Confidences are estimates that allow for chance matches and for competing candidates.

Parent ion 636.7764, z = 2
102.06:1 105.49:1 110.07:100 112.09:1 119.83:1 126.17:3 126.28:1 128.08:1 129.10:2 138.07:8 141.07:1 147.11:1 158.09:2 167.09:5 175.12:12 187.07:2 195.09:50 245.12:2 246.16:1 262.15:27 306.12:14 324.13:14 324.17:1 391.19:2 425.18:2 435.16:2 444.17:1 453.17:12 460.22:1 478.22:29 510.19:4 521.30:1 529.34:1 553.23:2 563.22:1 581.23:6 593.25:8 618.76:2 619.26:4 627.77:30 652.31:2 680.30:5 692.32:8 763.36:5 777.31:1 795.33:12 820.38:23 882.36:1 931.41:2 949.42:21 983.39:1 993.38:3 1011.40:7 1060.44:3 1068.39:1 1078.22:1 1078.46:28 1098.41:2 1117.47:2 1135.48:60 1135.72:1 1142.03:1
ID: HGEEGAVDSESR (prob. 99%)
Mods: none; Molecular formula: C49H77N17O23; Calculated mass: 1271.5378 Da; Precursor mass error: +0.3 ppm; Matched intensity: 92%; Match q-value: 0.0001; Source protein: TPX2 C-terminal domain-containing protein (AXG93_517s1340, A0A176VI50); Location: 205-216; Measured neutral mass: 1271.538 Da; Order taken from the database: none
Ion assignments:
imm. E: 102.06
imm. H: 110.07
imm. R-NH3: 112.09
y1-NH3: 158.09
a2: 167.09
y1: 175.12
int GE: 187.07
b2: 195.09
y2-NH3: 245.12
y2: 262.15
b3-H2O: 306.12
b3: 324.13
y3: 391.19
a4: 425.18
b4-H2O: 435.16
b4: 453.17
y4-H2O: 460.22
y4: 478.22
b5: 510.19
a6: 553.23
b6-H2O: 563.22
b6: 581.23
y5: 593.25
precursor-H2O++: 627.77
a7: 652.31
b7: 680.30
y6: 692.32
y7: 763.36
b8-H2O: 777.31
b8: 795.33
y8: 820.38
b9: 882.36
y9-H2O: 931.41
y9: 949.42
b10: 1011.40
y10: 1078.46
y11-H2O: 1117.47
y11: 1135.48

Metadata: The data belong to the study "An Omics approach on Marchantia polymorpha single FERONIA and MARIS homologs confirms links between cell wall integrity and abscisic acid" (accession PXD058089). The sample originates from Marchantia polymorpha. Experimental condition: run type: fraction series; material: thallus with rhizoids; pooled conditions: Tak-1, Tak-2, Mpfer-1, Mpmri-1; extract: strong cation exchange fractionation; fraction: SCX fraction 7. Protease for the digest: trypsin. The instrument was Q Exactive Plus, and the fragmentation method was HCD.